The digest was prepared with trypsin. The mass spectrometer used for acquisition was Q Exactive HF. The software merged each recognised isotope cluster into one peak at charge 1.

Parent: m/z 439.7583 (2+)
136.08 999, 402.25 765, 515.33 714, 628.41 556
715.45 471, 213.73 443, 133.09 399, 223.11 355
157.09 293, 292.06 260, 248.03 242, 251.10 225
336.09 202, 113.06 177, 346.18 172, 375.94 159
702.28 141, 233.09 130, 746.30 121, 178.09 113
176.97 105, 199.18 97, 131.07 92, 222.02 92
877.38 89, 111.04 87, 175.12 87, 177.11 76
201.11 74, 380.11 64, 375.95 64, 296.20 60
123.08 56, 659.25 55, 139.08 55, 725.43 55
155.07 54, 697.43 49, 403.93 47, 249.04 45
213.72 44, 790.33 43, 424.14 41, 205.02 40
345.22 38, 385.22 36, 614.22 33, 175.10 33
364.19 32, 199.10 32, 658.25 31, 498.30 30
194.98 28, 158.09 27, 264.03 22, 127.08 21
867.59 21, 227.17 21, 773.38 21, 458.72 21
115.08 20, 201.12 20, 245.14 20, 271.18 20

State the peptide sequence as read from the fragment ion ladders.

Precursor: m/z 439.7583; charge: 2+; neutral mass: 877.502 Da.

y ions read from the C-terminal end; the starting point is water plus a proton (19.018):
y1 175.12: +156.10 = R
y3 345.22: +170.10 = tentatively A + V, or G + L/I, order unknown
y4 402.25: +57.03 = G
y5 515.33: +113.08 = L/I
y6 628.41: +113.08 = L/I
y7 715.45: +87.04 = S
MH+ - last y ion: 163.06 = Y

b series read N-terminus first; origin at a proton (1.007):
b2 251.10: +250.09 = tentatively C + F, or S + Y, order unknown
b3 364.19: +113.09 = L/I

These singly charged ions give only part of the sequence: YSLLG[170.10]R. L = Leu or Ile.

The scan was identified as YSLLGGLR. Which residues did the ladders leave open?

GL accounts for the 170.10 gap (calc. 170.106).
Whole peptide: calculated 877.502 Da, measured 877.502.

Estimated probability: 99%
Annotation: 136.08 imm(Y), 402.25 y4, 515.33 y5, 628.41 y6, 715.45 y7, 223.11 a2, 251.10 b2, 346.18 b3-H2O, 233.09 b2-H2O, 199.18 internal LL-CO, 175.12 y1, 697.43 y7-H2O, 345.22 y3, 385.22 y4-NH3, 364.19 b3, 498.30 y5-NH3, 158.09 y1-NH3, 227.17 internal LL, 201.12 internal SL, 271.18 y2-NH3